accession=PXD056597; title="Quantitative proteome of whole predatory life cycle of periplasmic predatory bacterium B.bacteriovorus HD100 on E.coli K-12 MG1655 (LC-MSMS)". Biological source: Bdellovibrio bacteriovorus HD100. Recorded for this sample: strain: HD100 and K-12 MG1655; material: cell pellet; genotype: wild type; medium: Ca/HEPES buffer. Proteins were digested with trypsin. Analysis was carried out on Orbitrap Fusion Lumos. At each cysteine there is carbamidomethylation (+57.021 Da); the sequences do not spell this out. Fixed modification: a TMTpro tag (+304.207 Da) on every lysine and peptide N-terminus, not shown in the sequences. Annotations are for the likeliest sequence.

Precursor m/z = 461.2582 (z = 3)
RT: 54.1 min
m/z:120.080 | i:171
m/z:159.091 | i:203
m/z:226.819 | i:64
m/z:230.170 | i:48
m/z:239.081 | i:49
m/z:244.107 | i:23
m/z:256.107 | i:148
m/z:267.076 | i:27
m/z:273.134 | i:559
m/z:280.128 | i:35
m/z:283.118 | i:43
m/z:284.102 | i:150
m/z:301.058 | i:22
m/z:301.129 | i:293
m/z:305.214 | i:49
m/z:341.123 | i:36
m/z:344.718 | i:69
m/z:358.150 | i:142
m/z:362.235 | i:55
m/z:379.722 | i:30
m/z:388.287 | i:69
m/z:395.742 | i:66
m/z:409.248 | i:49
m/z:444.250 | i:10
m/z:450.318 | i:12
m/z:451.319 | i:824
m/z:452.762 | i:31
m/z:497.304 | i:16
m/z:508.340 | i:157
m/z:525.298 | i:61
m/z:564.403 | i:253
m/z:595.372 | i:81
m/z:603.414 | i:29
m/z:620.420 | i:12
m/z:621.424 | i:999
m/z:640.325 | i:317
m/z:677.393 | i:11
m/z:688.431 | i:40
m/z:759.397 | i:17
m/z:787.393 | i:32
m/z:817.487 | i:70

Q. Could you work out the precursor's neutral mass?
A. 1380.753 Da, i.e. (m/z − 1.00728) × 3.

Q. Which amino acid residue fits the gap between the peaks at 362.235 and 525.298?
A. Spacing 163.063 -> tyrosine (Y), residue mass 163.063.

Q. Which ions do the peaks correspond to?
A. 451.319: y1 | 508.340: y2 | 595.372: y3 | 362.235: b1 | 525.298: b2 | 640.325: b3 | 787.393: b4 | 497.304: a2 | 759.397: a4 | 120.080: F immonium | 305.214: cleaved tag

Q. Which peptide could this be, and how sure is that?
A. {"GYDFSGK": "99%"}